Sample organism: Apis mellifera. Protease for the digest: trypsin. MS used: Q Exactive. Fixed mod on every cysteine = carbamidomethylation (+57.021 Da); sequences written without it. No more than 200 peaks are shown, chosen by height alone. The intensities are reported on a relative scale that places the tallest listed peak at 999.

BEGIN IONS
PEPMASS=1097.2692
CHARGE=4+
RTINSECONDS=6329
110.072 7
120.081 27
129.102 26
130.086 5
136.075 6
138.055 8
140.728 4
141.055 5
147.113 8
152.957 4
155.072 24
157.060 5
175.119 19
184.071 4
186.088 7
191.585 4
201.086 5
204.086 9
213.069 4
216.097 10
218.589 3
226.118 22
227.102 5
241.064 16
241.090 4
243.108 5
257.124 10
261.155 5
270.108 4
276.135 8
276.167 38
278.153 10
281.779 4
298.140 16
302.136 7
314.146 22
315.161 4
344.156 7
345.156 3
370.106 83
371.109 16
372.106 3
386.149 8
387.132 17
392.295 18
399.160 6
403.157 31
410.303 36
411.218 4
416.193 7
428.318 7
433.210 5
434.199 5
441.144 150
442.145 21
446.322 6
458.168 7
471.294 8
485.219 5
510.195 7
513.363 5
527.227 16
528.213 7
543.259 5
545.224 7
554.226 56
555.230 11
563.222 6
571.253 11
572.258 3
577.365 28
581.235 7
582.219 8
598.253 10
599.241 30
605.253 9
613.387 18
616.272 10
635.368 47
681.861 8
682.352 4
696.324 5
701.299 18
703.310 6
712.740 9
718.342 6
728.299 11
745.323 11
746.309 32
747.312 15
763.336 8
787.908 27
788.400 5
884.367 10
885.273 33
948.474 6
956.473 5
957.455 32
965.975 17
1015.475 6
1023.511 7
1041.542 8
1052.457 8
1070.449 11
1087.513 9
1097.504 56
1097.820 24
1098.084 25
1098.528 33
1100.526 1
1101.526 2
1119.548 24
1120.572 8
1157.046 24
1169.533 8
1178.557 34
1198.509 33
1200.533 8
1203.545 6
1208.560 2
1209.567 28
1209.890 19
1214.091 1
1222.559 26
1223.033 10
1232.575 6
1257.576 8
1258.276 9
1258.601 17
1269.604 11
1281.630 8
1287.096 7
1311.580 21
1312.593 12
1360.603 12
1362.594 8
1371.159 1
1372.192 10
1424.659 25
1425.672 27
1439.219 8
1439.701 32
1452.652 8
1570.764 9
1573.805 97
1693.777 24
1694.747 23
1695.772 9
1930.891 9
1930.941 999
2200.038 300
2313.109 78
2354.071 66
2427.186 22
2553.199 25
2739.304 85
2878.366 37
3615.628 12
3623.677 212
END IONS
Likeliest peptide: SNTGGQAFPQCVFDHWQILPGDPMEPNSRPYQVVQETR
Probability correct: 60%
Neutral mass: 4385.048 Da
Peaks accounted for: 110.072 -> imm(H), 120.081 -> imm(F), 136.075 -> imm(Y), 175.119 -> y(1)+, 184.071 -> b(2)-H2O+, 186.088 -> internal GQ, 216.097 -> internal NT, 226.118 -> internal PQ, 227.102 -> internal EP, 243.108 -> internal GGQ, 257.124 -> internal GQA, 270.108 -> internal PGD, 276.167 -> y(2)+, 314.146 -> internal GGQA, 344.156 -> internal TGGQ, 345.156 -> internal TGGQ M+1, 386.149 -> internal PQC, 399.160 -> b(5)-H2O+, 485.219 -> internal PQCV, 527.227 -> b(6)-H2O+, 545.224 -> b(6)+, 598.253 -> b(7)-H2O+, 599.241 -> b(7)-NH3+, 616.272 -> b(7)+, 681.861 -> y(11)++, 745.323 -> b(8)-H2O+, 746.309 -> b(8)-NH3+, 747.312 -> internal PQCVFD, 763.336 -> b(8)+, 957.455 -> y(16)-NH3++, 965.975 -> y(16)++, 1100.526 -> y(19)++, 1208.560 -> y(30)+++, 1439.219 -> y(24)++, 1573.805 -> y(13)+, 1930.941 -> y(16)+, 2200.038 -> y(19)+, 2313.109 -> y(20)+, 3623.677 -> y(30)+